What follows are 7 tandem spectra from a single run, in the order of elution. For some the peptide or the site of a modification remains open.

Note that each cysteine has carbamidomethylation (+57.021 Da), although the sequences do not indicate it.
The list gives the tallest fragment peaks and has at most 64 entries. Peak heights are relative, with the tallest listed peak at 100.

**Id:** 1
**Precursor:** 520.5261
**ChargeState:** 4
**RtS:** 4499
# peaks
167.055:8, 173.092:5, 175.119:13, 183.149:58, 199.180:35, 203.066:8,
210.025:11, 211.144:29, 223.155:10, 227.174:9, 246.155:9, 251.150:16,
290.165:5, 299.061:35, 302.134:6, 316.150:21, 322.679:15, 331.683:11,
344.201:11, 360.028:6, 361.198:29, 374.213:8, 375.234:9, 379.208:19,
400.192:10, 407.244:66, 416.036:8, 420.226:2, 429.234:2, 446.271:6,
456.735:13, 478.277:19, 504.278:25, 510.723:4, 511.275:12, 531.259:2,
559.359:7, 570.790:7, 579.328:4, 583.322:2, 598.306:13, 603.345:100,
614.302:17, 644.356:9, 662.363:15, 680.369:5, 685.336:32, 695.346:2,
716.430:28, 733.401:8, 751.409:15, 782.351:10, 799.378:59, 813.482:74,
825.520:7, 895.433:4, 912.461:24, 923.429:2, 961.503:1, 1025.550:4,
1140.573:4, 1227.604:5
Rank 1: HIQVTTAVSDLLNSSHQAR via the M+2 peak, 0.99
Molecular formula: C87H145N29O30
Cleavages seen: 17 of 18
Organism: Salmo salar
Measured neutral mass: 2078.075 Da (M+2 peak)
Peak annotations:
173.092,int TA
175.119,y1
199.180,int LL-CO
203.066,int SD
223.155,a2
227.174,int LL
246.155,y2
251.150,b2
290.165,b5 2+
302.134,int VSD
316.150,int SDL
331.683,b6-H2O 2+
361.198,b3-H2O
374.213,y3
379.208,b3
400.192,y7 2+
429.234,int SDLL
456.735,y8 2+
478.277,b4
504.278,y9-H2O 2+
511.275,y4
570.790,y10 2+
579.328,b5
598.306,y5
614.302,y11 2+
662.363,b6-H2O
680.369,b6
685.336,y6
733.401,b7-H2O
751.409,b7
782.351,y7-NH3
799.378,y7
895.433,y8-NH3
912.461,y8
961.503,y18-H2O 2+
1025.550,y9
1140.573,y10
1227.604,y11

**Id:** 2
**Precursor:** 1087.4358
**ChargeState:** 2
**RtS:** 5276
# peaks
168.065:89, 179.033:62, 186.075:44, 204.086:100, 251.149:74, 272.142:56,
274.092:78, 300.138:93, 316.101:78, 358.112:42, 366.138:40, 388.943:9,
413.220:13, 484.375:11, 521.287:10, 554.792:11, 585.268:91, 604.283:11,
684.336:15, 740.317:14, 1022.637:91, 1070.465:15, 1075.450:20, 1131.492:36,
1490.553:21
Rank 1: (+26)-LCLGDVCTCAEESCSMQK, 0.40; else other, 0.60
Measured neutral mass: 2172.857 Da
Peak annotations:
272.142,a2
300.138,b2
413.220,b3
585.268,b5
684.336,b6
1490.553,y12

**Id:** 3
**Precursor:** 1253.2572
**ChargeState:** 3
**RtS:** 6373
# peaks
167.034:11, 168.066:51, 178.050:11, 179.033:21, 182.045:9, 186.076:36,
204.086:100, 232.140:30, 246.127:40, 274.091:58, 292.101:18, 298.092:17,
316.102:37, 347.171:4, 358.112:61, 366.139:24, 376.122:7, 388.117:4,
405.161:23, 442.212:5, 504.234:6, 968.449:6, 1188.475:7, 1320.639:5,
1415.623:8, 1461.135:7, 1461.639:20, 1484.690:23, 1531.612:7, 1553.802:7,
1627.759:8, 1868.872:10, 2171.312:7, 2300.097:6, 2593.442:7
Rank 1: CIMVSVTPAHSLDYTLTPLKDVQYSSCLCAN(deam)GR, 0.60; else other, 0.40
Measured neutral mass: 3756.750 Da
Peak annotations:
232.140,y2
246.127,a2
347.171,y3
405.161,b3
504.234,b4
1188.475,y10
1415.623,y12
1627.759,y29 2+
1868.872,y16

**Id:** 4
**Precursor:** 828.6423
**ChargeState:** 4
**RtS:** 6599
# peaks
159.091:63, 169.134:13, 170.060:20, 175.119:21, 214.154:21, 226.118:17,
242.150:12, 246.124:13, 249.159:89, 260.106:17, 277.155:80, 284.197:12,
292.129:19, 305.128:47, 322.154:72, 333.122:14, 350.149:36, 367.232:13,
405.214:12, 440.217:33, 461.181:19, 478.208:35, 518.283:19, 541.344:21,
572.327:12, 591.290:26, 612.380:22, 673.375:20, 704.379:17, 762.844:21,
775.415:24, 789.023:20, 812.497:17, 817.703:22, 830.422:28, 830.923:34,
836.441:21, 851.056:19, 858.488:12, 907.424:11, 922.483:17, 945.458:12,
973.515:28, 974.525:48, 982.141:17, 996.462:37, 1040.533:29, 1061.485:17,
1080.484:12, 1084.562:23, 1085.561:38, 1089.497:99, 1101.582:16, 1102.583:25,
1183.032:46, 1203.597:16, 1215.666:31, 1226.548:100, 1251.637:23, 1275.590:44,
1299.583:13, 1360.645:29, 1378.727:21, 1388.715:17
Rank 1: WYQIGIVSWGEGCDRDGKYGFYTHLFR via the M+1 peak, 0.90
Molecular formula: C154H212N40O41S
Cleavages seen: 15 of 26
Measured neutral mass: 3310.540 Da (M+1 peak)
Peak annotations:
159.091,Imm-W
175.119,y1
284.197,int IGI
322.154,a2
350.149,b2
405.214,int YQI
461.181,b3-NH3
478.208,b3
572.327,y4
591.290,b4
673.375,y5
817.703,y20 3+
830.422,y13 2+
830.923,y13 2+ isotope
836.441,y6
907.424,y23 3+
996.462,y16 2+
1040.533,y8
1080.484,y18-H2O 2+
1089.497,y18 2+
1203.597,y9
1275.590,y21 2+
1360.645,y23 2+
1388.715,y11

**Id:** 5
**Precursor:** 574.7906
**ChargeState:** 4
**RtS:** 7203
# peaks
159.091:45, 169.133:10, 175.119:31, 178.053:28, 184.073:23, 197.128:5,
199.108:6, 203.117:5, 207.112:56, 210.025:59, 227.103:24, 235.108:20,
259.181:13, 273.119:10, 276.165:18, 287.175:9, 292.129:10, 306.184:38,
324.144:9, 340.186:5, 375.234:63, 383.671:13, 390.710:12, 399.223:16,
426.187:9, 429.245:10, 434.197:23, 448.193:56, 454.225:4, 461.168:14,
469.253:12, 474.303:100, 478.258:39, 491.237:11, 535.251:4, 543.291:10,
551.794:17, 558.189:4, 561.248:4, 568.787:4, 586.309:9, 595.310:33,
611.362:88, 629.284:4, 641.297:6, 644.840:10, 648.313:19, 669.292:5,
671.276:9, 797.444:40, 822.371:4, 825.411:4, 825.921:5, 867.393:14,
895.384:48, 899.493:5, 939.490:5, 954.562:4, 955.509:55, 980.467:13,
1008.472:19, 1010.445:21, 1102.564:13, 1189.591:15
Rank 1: SGQFNLPEIVSFGTWHVVTR, carrying a sodium ion in place of a proton (+21.982 Da) at an undetermined site, 0.90
Measured neutral mass: 2295.133 Da
Peak annotations:
159.091,Imm-W
175.119,y1
207.112,int SF-CO
235.108,int SF
273.119,b3
276.165,y2
292.129,int SFG
306.184,y5 2+
324.144,int WH
375.234,y3
390.710,y6-NH3 2+
399.223,y6 2+
469.253,y8-H2O 2+
474.303,y4
478.258,y8 2+
551.794,y9 2+
586.309,y10-H2O 2+
595.310,y10 2+
611.362,y5
644.840,y11 2+
797.444,y6
825.411,y14 2+
867.393,a8
895.384,b8
955.509,y8
1008.472,b9
1102.564,y9
1189.591,y10

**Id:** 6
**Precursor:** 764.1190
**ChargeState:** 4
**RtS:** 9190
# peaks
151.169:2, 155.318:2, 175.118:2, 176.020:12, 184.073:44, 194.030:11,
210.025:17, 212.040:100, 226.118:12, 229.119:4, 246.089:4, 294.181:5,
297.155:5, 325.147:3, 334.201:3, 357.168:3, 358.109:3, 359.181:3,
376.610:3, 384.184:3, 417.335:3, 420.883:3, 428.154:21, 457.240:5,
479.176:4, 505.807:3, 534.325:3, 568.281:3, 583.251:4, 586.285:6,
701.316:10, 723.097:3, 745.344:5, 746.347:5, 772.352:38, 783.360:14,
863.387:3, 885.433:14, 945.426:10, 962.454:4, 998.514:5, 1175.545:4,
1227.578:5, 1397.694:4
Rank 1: QSAMSIMNVFYPAGASGLNDLIADEYFK via the M+1 peak, 0.90
Molecular formula: C137H206N32O43S2
Cleavages seen: 11 of 27
Measured neutral mass: 3052.447 Da (M+1 peak)
Peak annotations:
226.118,int PAG
294.181,y2
297.155,int PAGA
384.184,int PAGAS
457.240,y3
479.176,int ADEY
568.281,y4-H2O
586.285,y4
701.316,y5
772.352,y6
863.387,b8
885.433,y7
945.426,b9-NH3
962.454,b9
998.514,y8
1227.578,y10
1397.694,y12

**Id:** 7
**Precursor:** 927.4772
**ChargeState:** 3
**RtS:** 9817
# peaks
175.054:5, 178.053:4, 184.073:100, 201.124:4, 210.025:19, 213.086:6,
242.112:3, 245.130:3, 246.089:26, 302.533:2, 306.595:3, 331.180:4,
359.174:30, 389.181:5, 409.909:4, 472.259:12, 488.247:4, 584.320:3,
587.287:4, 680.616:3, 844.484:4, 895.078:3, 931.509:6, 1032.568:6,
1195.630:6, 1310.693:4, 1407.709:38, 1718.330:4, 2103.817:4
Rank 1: (carb)-MAILDVSLPSGFVPDYTSLNELLSR, 0.40; else other, 0.60
Measured neutral mass: 2779.410 Da
Peak annotations:
175.054,b1
201.124,int SL
213.086,int PD
242.112,int PSG
246.089,b2
331.180,a3
359.174,b3
389.181,int PSGF
472.259,b4
488.247,int PSGFV
587.287,b5
844.484,y7
1032.568,y9
1195.630,y10
1407.709,y12

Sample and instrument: The biological source of the sample is Salmo salar. Sample details: material: blood plasma. Proteolysis was carried out with trypsin. Instrument | Q Exactive.